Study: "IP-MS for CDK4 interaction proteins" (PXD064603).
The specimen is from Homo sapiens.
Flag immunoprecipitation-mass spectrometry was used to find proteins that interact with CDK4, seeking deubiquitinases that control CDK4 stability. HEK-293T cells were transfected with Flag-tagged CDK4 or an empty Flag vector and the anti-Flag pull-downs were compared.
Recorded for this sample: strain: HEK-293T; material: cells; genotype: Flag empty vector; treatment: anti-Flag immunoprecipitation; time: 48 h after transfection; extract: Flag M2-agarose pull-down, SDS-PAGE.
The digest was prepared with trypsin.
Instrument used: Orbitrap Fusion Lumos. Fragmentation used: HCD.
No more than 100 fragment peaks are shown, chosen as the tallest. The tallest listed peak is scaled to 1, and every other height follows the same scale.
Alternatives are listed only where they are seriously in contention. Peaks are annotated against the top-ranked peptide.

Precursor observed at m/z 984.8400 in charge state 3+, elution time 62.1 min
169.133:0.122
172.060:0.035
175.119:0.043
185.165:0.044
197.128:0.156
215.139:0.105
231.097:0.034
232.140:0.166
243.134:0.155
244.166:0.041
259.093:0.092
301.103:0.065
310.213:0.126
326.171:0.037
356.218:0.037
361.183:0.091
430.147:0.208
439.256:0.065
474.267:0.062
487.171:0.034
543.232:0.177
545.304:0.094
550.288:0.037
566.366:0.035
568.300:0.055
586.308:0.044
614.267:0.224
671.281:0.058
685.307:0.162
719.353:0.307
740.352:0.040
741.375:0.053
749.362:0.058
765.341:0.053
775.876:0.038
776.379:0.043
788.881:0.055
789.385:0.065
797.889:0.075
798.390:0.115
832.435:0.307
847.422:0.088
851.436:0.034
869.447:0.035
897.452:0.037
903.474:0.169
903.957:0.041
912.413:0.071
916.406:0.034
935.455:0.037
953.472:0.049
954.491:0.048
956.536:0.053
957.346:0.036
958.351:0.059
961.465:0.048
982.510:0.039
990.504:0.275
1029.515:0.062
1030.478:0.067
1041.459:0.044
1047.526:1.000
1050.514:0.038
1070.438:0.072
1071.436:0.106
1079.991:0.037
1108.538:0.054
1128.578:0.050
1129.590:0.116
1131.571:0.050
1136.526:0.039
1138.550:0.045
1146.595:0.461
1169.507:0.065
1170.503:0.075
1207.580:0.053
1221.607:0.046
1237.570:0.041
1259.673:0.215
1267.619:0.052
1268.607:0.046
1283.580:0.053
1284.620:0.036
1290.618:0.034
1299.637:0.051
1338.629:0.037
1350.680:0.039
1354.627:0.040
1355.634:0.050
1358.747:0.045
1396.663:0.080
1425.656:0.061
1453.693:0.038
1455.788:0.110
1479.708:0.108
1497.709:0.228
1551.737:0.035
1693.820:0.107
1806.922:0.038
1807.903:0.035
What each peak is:
* 169.133 = internal-PV-CO
* 175.119 = y1+
* 197.128 = internal-PV
* 215.139 = a2+
* 231.097 = internal-TE
* 232.140 = y2+
* 243.134 = b2+
* 259.093 = internal-EE
* 310.213 = internal-PVI
* 356.218 = b3+
* 361.183 = y3+
* 439.256 = b4-H2O+
* 474.267 = y4+
* 545.304 = y5+
* 568.300 = b5-H2O+
* 586.308 = b5+
* 719.353 = y6+
* 740.352 = b13-H2O++
* 749.362 = b13++
* 788.881 = b14-H2O++
* 789.385 = b14-H2O++ M+1
* 797.889 = b14++
* 798.390 = b14++ M+1
* 832.435 = y7+
* 847.422 = b15++
* 903.474 = y8+
* 903.957 = b16++
* 935.455 = b8-H2O+
* 990.504 = y9+
* 1029.515 = y10-H2O+
* 1047.526 = y10+
* 1128.578 = y11-H2O+
* 1146.595 = y11+
* 1259.673 = y12+
* 1267.619 = b11+
* 1358.747 = y13+
* 1396.663 = b12+
* 1455.788 = y14+
* 1479.708 = b13-H2O+
* 1497.709 = b13+
* 1693.820 = b15+
* 1806.922 = b16+
Candidates:
#1 ELLTEFGYKGEETPVIVGSALC[Propionamide]ALEGR (prob. 90%)
Mods: propionamide on C22
Calculated mass: 2951.4950 Da
Precursor error: +1.1 ppm
Explained intensity: 62%
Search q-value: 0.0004
Protein match: Elongation factor Tu, mitochondrial (TUFM, P49411)
Residues: 204-230
Residues the ladder does not order: E1-L2, T4-E5, F6-E11